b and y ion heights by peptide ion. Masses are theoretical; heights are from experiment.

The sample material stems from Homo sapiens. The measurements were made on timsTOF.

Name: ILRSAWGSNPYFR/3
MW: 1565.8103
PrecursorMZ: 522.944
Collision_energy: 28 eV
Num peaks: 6
227.175 68 b2
485.251 72 y3
582.303 36 y4
670.828 100 y11²⁺
727.370 88 y12²⁺
727.425 74 b6

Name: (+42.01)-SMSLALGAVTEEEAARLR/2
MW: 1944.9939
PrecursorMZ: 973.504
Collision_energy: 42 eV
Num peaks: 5
288.203 20 y2
702.349 40 b7
973.502 100 b10
973.506 48 y8
1301.681 20 y12

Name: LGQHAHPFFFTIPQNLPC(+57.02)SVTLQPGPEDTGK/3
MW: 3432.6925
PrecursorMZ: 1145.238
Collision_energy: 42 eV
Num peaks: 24
420.209 61 y4
642.320 100 b11²⁺
644.326 32 b6
698.862 34 b12²⁺
793.380 64 y15²⁺
800.378 26 y8
811.417 38 b14²⁺
868.439 61 b15²⁺
924.981 55 b16²⁺
928.437 51 y9
1019.499 55 y19²⁺
1041.521 30 y10
1126.565 48 y21²⁺
1142.569 63 y11
1146.573 85 b20²⁺
1197.097 35 b21²⁺
1200.099 36 y22²⁺
1253.639 41 b22²⁺
1317.668 86 b23²⁺
1395.694 49 y25²⁺
1396.716 19 b12
1499.742 35 y27²⁺
1585.753 20 y15
1644.301 32 b30²⁺

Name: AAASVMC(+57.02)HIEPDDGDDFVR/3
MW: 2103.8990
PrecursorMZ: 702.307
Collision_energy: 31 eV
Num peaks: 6
400.219 32 b5
584.268 44 b11²⁺
691.290 42 b7
828.349 100 b8
853.351 40 y14²⁺
946.401 64 y16²⁺